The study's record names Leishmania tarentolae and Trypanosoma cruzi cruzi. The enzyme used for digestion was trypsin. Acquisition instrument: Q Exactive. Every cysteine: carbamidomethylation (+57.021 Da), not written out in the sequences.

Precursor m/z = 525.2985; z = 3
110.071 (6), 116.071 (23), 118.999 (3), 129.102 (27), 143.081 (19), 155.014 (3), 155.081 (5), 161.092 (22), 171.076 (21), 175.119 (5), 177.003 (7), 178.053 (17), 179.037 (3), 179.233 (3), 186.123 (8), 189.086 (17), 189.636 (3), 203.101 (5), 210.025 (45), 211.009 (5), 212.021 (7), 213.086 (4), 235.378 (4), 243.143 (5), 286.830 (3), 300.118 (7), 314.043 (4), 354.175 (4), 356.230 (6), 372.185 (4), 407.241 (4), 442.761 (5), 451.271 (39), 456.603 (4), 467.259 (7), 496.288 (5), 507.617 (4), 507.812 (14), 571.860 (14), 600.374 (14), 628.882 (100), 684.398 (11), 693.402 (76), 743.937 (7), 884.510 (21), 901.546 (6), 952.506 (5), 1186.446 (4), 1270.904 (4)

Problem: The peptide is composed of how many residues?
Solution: Peptide length = 15 residues.

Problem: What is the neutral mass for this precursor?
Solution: 1572.874 Da, the result of (m/z minus 1.00728) times 3.

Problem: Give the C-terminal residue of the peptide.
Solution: Arginine, written R.

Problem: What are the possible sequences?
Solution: STEGGKIPGRLVFGR, probability 0.99

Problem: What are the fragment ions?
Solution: [(155.081, "PG internal"), (161.092, "a2"), (171.076, "b2-H2O"), (175.119, "y1"), (186.123, "GK internal"), (189.086, "b2"), (243.143, "GGK internal"), (300.118, "b3-H2O"), (356.230, "GGKI internal"), (372.185, "EGGK internal"), (442.761, "y8-NH3^2+"), (451.271, "y8^2+"), (496.288, "y14^3+"), (507.812, "y9^2+"), (571.860, "y10^2+"), (600.374, "y11^2+"), (628.882, "y12^2+"), (684.398, "y13-H2O^2+"), (693.402, "y13^2+"), (884.510, "y8-NH3")]